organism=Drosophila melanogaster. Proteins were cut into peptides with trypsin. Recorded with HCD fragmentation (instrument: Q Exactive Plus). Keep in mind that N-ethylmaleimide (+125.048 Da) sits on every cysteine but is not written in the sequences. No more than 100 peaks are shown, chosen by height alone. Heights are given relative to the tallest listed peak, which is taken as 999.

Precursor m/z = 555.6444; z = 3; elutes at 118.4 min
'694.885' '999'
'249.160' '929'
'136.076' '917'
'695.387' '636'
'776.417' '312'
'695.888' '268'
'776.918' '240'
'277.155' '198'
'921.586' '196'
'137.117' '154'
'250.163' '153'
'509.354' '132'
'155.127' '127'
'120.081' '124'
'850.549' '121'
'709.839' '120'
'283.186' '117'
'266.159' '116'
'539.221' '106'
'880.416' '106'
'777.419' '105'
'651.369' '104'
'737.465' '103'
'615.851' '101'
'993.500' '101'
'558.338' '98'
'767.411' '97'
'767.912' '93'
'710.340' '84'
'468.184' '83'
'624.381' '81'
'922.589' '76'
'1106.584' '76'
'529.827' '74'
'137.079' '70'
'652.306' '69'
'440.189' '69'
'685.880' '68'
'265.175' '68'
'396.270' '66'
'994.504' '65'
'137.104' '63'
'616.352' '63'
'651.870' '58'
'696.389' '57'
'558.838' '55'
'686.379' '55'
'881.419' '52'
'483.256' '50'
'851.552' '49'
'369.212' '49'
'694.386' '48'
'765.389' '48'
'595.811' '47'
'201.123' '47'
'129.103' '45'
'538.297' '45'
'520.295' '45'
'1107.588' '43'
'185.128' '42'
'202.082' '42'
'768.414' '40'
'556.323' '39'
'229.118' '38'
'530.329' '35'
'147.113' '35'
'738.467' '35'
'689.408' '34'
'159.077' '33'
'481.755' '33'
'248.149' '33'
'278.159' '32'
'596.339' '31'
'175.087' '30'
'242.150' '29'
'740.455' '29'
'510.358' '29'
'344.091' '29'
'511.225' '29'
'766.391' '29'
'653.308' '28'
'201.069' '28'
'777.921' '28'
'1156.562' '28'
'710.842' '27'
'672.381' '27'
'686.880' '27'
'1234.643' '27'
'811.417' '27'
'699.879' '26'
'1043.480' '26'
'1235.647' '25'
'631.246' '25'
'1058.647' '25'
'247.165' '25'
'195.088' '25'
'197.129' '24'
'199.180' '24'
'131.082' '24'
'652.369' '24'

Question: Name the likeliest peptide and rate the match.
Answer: LYSADGHALIDLLQK[Label:13C(6)15N(2)] (very strong, 99%)

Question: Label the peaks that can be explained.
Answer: 694.89 [y13 2+], 249.16 [a2], 136.08 [imm Y], 695.39 [y13 2+ iso1], 776.42 [y14 2+], 695.89 [y13 2+ iso2], 776.92 [y14 2+ iso1], 277.16 [b2], 921.59 [y8], 137.12 [y1-H2O], 250.16 [a2 iso1], 509.35 [y4], 155.13 [y1], 850.55 [y7], 283.19 [y2], 266.16 [y2-NH3], 777.42 [y14 2+ iso2], 651.37 [y12 2+], 737.47 [y6], 615.85 [y11 2+], 558.34 [y10 2+], 767.41 [y14-H2O 2+], 767.91 [y14-H2O 2+ iso1], 624.38 [y5], 922.59 [y8 iso1], 529.83 [y9 2+], 137.08 [imm Y iso1], 685.88 [y13-H2O 2+], 265.18 [y2-H2O], 396.27 [y3], 616.35 [y11 2+ iso1], 651.87 [y12 2+ iso1], 696.39 [y13 2+ iso3], 558.84 [y10 2+ iso1], 686.38 [y13-H2O 2+ iso1], 851.55 [y7 iso1], 201.12 [internal ID-CO], 185.13 [internal AL], 768.41 [y14-H2O 2+ iso2], 229.12 [internal ID], 530.33 [y9 2+ iso1], 738.47 [y6 iso1], 159.08 [internal SA], 278.16 [b2 iso1], 242.15 [internal LQ], 510.36 [y4 iso1], 777.92 [y14 2+ iso3], 1156.56 [b11], 686.88 [y13-H2O 2+ iso2], 1058.65 [y9], 195.09 [internal GH], 131.08 [internal SA-CO], 652.37 [y12 2+ iso2]